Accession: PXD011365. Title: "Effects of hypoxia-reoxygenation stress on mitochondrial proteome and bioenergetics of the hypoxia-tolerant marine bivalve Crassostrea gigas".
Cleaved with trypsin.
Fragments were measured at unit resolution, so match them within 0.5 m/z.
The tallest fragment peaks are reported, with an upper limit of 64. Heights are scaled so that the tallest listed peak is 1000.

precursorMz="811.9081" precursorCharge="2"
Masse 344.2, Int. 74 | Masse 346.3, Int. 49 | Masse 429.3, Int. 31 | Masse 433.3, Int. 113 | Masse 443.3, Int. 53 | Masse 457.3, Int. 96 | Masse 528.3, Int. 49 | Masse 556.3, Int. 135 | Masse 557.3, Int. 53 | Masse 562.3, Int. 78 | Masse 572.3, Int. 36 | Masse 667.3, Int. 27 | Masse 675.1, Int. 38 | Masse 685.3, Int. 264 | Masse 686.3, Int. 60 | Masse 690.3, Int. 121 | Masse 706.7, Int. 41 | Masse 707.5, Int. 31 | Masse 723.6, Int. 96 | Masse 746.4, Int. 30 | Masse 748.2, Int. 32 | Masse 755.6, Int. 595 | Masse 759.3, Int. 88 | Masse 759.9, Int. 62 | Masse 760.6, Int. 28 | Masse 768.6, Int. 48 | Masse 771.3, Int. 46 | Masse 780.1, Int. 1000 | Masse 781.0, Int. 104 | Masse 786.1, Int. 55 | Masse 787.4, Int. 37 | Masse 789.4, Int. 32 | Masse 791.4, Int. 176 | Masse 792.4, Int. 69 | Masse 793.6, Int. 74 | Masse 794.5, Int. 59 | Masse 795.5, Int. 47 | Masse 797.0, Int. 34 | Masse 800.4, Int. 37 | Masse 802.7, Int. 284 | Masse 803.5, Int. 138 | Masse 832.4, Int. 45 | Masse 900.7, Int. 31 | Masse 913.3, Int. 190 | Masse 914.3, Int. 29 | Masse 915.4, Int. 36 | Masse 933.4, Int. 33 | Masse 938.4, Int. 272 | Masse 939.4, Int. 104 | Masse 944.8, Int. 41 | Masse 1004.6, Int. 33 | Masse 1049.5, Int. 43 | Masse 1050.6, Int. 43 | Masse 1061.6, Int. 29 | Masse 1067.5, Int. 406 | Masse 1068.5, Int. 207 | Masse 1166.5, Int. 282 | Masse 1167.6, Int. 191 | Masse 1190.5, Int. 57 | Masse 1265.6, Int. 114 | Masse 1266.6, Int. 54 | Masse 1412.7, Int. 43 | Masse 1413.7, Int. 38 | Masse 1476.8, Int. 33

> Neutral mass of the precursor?
With 1.00728 as the proton mass, (m/z − 1.00728) × 2 = 1621.802 Da.

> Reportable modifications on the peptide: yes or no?
Yes, it carries oxidation on M3.

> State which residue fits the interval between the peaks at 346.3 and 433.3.
The separation is 87.0, consistent with serine (S) at residue mass 87.0.

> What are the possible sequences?
* LPM[Oxidation]VVEFTQESAQK, probability 0.99

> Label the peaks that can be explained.
y3 at 346.3 | a4 at 429.3 | y4 at 433.3 | b4 at 457.3 | a5 at 528.3 | b5 at 556.3 | b5 isotope at 557.3 | y5 at 562.3 | b6-18 at 667.3 | b6 at 685.3 | b6 isotope at 686.3 | y6 at 690.3 | y13^2+ at 755.6 | y7 at 791.4 | y7 isotope at 792.4 | parent-18^2+ at 802.7 | b7 at 832.4 | b8-18 at 915.4 | b8 at 933.4 | y8 at 938.4 | y8 isotope at 939.4 | y9-18 at 1049.5 | b9 at 1061.6 | y9 at 1067.5 | y9 isotope at 1068.5 | y10 at 1166.5 | y10 isotope at 1167.6 | b10 at 1190.5 | y11 at 1265.6 | y11 isotope at 1266.6 | y12 at 1412.7 | y12 isotope at 1413.7 | b13 at 1476.8

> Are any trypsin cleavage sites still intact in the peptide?
None present.